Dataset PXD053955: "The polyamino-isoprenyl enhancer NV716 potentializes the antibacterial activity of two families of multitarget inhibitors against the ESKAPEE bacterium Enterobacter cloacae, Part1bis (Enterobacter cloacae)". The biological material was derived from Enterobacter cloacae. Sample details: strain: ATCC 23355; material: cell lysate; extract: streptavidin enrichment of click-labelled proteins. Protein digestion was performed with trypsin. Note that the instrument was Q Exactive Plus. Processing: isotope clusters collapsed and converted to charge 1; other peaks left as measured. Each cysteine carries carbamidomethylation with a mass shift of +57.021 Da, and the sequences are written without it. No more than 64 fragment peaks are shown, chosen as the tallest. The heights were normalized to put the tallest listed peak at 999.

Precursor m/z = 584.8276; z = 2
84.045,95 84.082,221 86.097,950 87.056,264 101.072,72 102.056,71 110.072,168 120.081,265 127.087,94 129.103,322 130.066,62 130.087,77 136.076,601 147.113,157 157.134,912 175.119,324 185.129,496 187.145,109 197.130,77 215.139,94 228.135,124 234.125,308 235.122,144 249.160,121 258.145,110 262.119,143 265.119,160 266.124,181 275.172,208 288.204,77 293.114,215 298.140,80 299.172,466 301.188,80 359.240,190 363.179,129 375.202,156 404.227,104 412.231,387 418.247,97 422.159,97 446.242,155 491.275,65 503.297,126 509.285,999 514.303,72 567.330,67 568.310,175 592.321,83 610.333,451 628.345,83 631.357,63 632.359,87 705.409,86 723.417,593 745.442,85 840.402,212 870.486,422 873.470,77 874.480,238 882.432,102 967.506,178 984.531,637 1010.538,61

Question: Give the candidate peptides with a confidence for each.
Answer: ALNFLTPHQK
Reliability: very strong
Next best: none found

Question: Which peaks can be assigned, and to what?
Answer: 509.285 (y4), 86.097 (immonium L/I), 157.134 (a2), 984.531 (y8), 723.417 (y6), 185.129 (b2), 299.172 (b3), 610.333 (y5), 870.486 (y7), 412.231 (y3), 129.103 (y1-H2O), 234.125 (int(NF-CO)), 120.081 (immonium F), 87.056 (immonium N), 84.082 (immonium K-NH3), 275.172 (y2), 266.124 (int(HQ)), 967.506 (y8-NH3), 110.072 (immonium H), 147.113 (y1), 375.202 (int(LNF)), 446.242 (b4), 235.122 (int(PH)), 262.119 (int(NF)), 363.179 (int(PHQ)), 228.135 (int(LN)), 258.145 (y2-NH3), 187.145 (int(LT-CO)), 418.247 (a4), 84.045 (immonium Q-NH3), 215.139 (int(LT)), 705.409 (y6-H2O), 592.321 (y5-H2O), 130.087 (y1-NH3), 197.130 (int(LT-H2O)), 101.072 (immonium Q), 491.275 (y4-H2O)

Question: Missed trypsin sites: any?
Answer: Count: 0.